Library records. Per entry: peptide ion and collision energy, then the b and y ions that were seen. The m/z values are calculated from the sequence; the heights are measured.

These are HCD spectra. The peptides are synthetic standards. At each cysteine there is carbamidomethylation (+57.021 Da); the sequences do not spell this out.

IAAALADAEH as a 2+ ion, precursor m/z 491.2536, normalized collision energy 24
868.416; 3300 [y9+]
797.379; 9999 [y8+]
726.342; 3798 [y7+]
655.305; 5200 [y6+]
542.221; 6000 [y5+]
511.324; 400 [b6+]
471.183; 1800 [y4+]
440.287; 1400 [b5+]
434.712; 300 [y9++]
399.193; 1100 [y8++]
363.674; 200 [y7++]
356.156; 600 [y3+]
328.156; 700 [y6++]
327.203; 3798 [b4+]
285.119; 400 [y2+]
256.166; 4099 [b3+]
185.128; 7797 [b2+]
156.077; 900 [y1+]

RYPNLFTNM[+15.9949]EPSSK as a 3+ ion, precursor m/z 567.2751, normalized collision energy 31
1056.467; 800 [y9+]
1006.510; 400 [b8+]
909.398; 4299 [y8+]
892.468; 400 [b7+]
808.351; 2199 [y7+]
791.420; 2199 [b6+]
694.308; 1300 [y6+]
644.352; 9999 [b5+]
577.277; 600 [b9++]
547.272; 1100 [y5+]
531.267; 7597 [b4+]
528.737; 300 [y9++]
503.759; 200 [b8++]
455.203; 600 [y8++]
446.737; 600 [b7++]
418.230; 4599 [y4+]
404.679; 500 [y7++]
396.214; 200 [b6++]
322.679; 400 [b5++]
321.177; 600 [y3+]
320.172; 1000 [b2+]
266.137; 500 [b4++]
234.145; 800 [y2+]
147.113; 1800 [y1+]

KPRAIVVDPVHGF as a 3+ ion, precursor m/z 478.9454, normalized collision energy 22
770.383; 1666 [y7+]
671.315; 3332 [y6+]
665.446; 1666 [b6+]
653.867; 4167 [y12++]
606.864; 1666 [b11++]
556.288; 5834 [y5+]
538.335; 1666 [b10++]
488.801; 833 [b9++]
440.274; 9999 [b8++]
385.695; 1666 [y7++]
382.761; 6664 [b7++]
360.167; 2500 [y3+]
336.161; 1666 [y6++]
333.227; 7499 [b6++]
283.692; 833 [b5++]
278.648; 2500 [y5++]
223.108; 1666 [y2+]

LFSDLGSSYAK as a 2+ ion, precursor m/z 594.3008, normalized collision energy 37
1074.510; 1899 [y10+]
927.442; 9999 [y9+]
840.410; 2600 [y8+]
725.383; 5600 [y7+]
612.299; 7499 [y6+]
555.277; 2300 [y5+]
468.245; 3300 [y4+]
464.225; 100 [y9++]
463.219; 800 [b4+]
381.213; 3899 [y3+]
348.192; 500 [b3+]
261.160; 4899 [b2+]
218.150; 3401 [y2+]
147.113; 2199 [y1+]

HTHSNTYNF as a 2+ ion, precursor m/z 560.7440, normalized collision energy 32
955.402; 2300 [b8+]
841.359; 4099 [b7+]
678.295; 6201 [b6+]
577.248; 2600 [b5+]
478.204; 1999 [b8++]
421.183; 1999 [b7++]
376.173; 1600 [b3+]
339.651; 9999 [b6++]
289.128; 4399 [b5++]
280.129; 5600 [y2+]
239.114; 1200 [b2+]
166.086; 5600 [y1+]